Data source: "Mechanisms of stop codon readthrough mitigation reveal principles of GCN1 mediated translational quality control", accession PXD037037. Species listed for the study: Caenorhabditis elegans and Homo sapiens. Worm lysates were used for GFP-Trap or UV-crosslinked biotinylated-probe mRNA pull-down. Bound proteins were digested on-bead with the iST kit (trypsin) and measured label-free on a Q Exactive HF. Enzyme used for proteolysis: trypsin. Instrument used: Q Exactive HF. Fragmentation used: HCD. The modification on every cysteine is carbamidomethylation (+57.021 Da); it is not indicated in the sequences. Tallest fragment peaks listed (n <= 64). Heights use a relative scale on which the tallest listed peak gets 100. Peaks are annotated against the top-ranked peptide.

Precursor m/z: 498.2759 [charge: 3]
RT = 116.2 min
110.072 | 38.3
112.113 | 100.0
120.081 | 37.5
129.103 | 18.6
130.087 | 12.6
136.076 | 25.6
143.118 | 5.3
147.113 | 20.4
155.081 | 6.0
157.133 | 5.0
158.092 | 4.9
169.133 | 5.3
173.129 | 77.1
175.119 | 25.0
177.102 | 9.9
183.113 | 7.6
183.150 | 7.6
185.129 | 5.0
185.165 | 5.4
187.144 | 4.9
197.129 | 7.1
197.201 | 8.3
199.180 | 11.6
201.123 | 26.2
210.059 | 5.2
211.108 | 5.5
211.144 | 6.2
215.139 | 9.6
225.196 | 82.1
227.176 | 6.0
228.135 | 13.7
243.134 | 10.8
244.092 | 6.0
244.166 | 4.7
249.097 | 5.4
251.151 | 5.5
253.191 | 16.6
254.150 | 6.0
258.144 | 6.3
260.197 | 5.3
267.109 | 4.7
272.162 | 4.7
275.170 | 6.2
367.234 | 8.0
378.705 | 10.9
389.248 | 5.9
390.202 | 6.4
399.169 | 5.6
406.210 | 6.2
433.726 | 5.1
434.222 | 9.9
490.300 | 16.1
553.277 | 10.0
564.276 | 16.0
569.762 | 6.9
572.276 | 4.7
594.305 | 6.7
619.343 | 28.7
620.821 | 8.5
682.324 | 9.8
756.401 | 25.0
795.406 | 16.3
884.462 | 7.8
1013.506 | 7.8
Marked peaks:
175.119: y1+ +R
389.248: y3+ +TI
490.300: y4+ +T
619.343: y5+ +E
756.401: y6+ +H
378.705: y6++
884.462: y7+ +Q
1013.506: y8+ +E
564.276: y9++ +N
620.821: y10++ +L
253.191: b2+ +[Delta:H(2)C(2)]-II
158.092: y1-NH3+
433.726: y7-H2O++
434.222: y7-NH3++
594.305: b10-H2O++
112.113: a1+
225.196: a2+
187.144: int TI-CO
197.129: int TI-H2O
199.180: int IL-CO
215.139: int TI
227.176: int IL
228.135: int LN
244.092: int NE
249.097: int HE-H2O
267.109: int HE
110.072: immonium H
Assignment: [Delta:H(2)C(2)]-IILNEQHETTIR 0.80
Precursor neutral mass: 1491.806 Da